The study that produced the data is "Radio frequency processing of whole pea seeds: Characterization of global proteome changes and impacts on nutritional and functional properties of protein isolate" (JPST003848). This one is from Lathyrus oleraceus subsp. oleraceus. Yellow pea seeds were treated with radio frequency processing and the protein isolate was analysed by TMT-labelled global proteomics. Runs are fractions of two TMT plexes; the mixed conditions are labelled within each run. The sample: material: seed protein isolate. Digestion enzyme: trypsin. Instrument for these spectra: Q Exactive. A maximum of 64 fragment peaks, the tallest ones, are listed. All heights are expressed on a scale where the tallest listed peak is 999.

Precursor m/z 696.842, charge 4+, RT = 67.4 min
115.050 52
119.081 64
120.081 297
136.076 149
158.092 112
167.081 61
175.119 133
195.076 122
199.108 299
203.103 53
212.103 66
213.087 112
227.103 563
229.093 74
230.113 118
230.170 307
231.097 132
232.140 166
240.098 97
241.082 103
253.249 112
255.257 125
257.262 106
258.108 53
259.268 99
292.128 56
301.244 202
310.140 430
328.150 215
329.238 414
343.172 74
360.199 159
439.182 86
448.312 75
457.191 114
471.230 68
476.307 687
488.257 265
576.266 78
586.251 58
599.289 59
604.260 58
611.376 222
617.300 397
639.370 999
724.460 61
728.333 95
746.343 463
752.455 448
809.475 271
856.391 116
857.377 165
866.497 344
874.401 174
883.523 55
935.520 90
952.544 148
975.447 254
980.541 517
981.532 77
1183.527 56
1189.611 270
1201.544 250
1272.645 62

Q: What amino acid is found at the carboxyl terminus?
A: R = arginine.

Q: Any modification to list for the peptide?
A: Yes. Modification list: a TMT 6/10/11-plex tag on the N-terminus.

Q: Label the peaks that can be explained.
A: {"175.119": "y1", "232.140": "y2", "360.199": "y3", "488.257": "y4", "617.300": "y5", "746.343": "y6", "874.401": "y7", "975.447": "y8", "1201.544": "y10", "329.238": "b1", "476.307": "b2", "639.370": "b3", "752.455": "b4", "809.475": "b5", "866.497": "b6", "980.541": "b7", "158.092": "y1-17", "343.172": "y3-17", "471.230": "y4-17", "599.289": "y5-18", "728.333": "y6-18", "856.391": "y7-18", "857.377": "y7-17", "1183.527": "y10-18", "1189.611": "b9-17", "301.244": "a1", "448.312": "a2", "611.376": "a3", "724.460": "a4", "952.544": "a7", "115.050": "int. GG", "199.108": "int. PE-28", "203.103": "int. ET-28", "212.103": "int. NP", "213.087": "int. ET-18", "227.103": "int. PE", "229.093": "int. GGN", "230.113": "int. TQ", "231.097": "int. ET", "240.098": "int. QE-18", "258.108": "int. QE", "310.140": "int. PET-18", "328.150": "int. PET", "457.191": "int. PETE", "604.260": "int. PETEF", "120.081": "immonium F", "136.076": "immonium Y", "230.170": "whole tag"}

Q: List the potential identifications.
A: [TMT6plex]-VFYLGGNPETEFPETQEEQQGR
Estimated confidence: almost certain, 99%
Other candidates: n/a

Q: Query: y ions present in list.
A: y1, y2, y3, y4, y5, y6, y7, y8 and y10.

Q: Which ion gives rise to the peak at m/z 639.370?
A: For m/z 639.370, the assignment is b3: the first 3 residues (VFY), charge 1+.

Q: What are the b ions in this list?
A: b1, b2, b3, b4, b5, b6 and b7.